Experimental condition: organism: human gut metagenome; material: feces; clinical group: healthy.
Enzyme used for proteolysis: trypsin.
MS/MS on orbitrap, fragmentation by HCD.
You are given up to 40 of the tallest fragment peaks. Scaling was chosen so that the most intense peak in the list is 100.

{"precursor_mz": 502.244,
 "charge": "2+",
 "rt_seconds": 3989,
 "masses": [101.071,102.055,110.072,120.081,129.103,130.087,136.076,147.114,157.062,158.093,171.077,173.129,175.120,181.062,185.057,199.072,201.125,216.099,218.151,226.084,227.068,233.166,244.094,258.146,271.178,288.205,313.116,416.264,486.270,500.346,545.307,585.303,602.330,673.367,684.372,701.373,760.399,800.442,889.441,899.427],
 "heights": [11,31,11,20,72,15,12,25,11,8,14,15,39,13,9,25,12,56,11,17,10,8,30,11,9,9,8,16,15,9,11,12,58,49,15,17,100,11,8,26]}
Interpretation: NESAGEQLR
Conf.: near certain
Modified residues: none; Molecular formula: C39H66N14O17; Monoisotopic mass: 1002.4730 Da; Bond coverage: 8 of 8; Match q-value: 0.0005
Explained peaks: 101.071 [imm Q], 102.055 [imm E], 158.093 [y1-NH3], 175.120 [y1], 216.099 [a2], 226.084 [b2-H2O], 227.068 [b2-NH3], 244.094 [b2], 271.178 [y2-NH3], 288.205 [y2], 313.116 [b3-H2O], 416.264 [y3], 545.307 [y4], 585.303 [y5-NH3], 602.330 [y5], 673.367 [y6], 760.399 [y7], 889.441 [y8]